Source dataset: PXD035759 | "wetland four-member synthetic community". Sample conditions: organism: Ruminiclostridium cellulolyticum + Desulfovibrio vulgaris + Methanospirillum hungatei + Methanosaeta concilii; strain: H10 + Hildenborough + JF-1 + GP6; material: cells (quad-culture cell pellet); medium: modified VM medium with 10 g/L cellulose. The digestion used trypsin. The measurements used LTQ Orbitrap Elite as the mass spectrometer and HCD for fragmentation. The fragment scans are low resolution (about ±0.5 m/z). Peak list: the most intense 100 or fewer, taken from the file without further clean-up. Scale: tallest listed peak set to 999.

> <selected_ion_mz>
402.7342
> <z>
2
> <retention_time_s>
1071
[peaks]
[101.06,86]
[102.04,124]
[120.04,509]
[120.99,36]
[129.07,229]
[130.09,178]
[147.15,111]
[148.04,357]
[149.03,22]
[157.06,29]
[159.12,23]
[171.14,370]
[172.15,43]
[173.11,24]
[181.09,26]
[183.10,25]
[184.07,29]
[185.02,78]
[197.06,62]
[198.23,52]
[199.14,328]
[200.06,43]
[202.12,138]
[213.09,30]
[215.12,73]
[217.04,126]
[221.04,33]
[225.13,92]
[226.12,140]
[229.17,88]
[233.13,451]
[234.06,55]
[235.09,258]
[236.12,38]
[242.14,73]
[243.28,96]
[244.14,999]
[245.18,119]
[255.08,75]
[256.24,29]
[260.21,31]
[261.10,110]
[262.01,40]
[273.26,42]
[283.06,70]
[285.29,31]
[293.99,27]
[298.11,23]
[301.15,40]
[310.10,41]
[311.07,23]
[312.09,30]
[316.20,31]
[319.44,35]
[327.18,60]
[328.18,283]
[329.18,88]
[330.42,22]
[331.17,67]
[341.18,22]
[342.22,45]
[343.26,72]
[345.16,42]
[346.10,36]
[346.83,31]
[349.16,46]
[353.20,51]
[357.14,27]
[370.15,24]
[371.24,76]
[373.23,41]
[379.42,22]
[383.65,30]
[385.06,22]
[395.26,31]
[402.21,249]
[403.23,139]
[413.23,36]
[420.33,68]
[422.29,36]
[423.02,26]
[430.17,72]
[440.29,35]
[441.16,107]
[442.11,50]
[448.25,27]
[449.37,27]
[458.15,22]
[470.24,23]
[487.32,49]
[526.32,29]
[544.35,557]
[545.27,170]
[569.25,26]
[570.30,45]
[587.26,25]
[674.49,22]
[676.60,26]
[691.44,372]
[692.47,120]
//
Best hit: IFGGSVPK
Chance of being right: 0.99
Modified residues: none
Molecular formula: C38H61N9O10
Calculated monoisotopic mass: 803.4541 Da
Bonds covered: 5 of 7
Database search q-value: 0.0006
Protein: Elongation factor G (Ccel_2879, B8I873)
Protein's organism: Ruminiclostridium cellulolyticum
Matched peaks: [(244.14, "y2 or y5^2+"), (544.35, "y6"), (120.04, "immonium F"), (233.13, "a2"), (691.44, "y7"), (129.07, "y1-H2O"), (545.27, "y6 isotope"), (226.12, "y2-H2O"), (692.47, "y7 isotope"), (147.15, "y1"), (261.10, "b2"), (243.28, "b2-H2O"), (343.26, "y3"), (487.32, "y5"), (413.23, "y4-NH3"), (526.32, "y6-H2O")]